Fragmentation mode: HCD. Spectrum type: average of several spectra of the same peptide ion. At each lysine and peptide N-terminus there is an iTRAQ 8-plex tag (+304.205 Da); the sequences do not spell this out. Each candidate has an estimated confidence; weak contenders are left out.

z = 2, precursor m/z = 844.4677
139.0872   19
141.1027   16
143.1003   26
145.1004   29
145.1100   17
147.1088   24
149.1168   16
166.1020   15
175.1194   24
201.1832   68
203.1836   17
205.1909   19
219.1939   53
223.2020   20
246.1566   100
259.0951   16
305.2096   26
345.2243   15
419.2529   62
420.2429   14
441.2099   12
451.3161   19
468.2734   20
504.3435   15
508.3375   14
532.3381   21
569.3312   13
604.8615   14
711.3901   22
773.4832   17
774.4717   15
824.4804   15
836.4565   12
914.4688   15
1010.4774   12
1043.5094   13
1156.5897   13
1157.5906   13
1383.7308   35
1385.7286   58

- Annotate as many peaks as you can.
  y2 at 246.1566, b1 at 419.2529, intact tag at 305.2096, y1 at 175.1194, y7-H2O at 711.3901, b2 at 532.3381, b4 at 774.4717, a2 at 504.3435, y9 at 914.4688, y11+i at 1157.5906, y11 at 1156.5897, y10 at 1043.5094, y4-NH3 at 441.2099

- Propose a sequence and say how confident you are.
  NIIEANVATPDAR
How sure: 0.99
Alternative assignments: none

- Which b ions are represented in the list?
  b1, b2 and b4.